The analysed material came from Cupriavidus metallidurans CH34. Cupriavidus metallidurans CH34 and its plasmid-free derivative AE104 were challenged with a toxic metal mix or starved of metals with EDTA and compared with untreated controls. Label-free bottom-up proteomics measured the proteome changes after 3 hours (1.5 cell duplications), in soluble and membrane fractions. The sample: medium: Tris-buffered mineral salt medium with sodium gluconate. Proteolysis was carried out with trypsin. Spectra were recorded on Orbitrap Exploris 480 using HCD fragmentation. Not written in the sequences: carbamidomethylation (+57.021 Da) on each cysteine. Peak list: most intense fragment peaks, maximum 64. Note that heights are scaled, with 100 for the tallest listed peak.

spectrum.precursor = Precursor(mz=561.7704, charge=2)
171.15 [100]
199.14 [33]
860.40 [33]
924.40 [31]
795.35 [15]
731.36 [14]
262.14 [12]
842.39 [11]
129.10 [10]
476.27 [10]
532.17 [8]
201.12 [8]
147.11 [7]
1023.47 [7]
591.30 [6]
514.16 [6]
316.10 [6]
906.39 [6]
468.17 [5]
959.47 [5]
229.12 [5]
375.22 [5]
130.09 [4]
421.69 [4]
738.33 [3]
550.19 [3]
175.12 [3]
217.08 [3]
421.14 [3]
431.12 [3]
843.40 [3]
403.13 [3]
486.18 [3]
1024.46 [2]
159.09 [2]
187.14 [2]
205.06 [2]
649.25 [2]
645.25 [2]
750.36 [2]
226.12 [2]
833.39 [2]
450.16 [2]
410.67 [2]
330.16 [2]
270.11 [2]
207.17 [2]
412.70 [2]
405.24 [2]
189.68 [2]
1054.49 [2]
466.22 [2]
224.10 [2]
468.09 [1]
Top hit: VVEGM[Oxidation]DTIDK (prob. 0.99)
Mods: oxidation on M5 | Calculated mass: 1121.5274 Da | Mass error: -1.1 ppm | Protein: Peptidyl-prolyl cis-trans isomerase (ppiA, Q1LPF7) | Position in protein: 163-172 | Taxon: Cupriavidus metallidurans | Observed mass: 1121.526 Da | Order not fixed by the main ion series: none
Fragment assignments: 171.15 a2 | 199.14 b2 | 860.40 y8-CH4SO | 924.40 y8 | 795.35 y7 | 731.36 y7-CH4SO | 262.14 y2 | 129.10 y1-H2O | 476.27 y4 | 201.12 int. VE-CO | 147.11 y1 | 1023.47 y9 | 591.30 y5 | 906.39 y8-H2O | 959.47 y9-CH4SO | 229.12 int. VE | 375.22 y3 | 130.09 y1-NH3 | 738.33 y6 | 217.08 int. DT | 421.14 int. GM[Oxidation]DT | 205.06 int. GM[Oxidation] | 330.16 int. DTI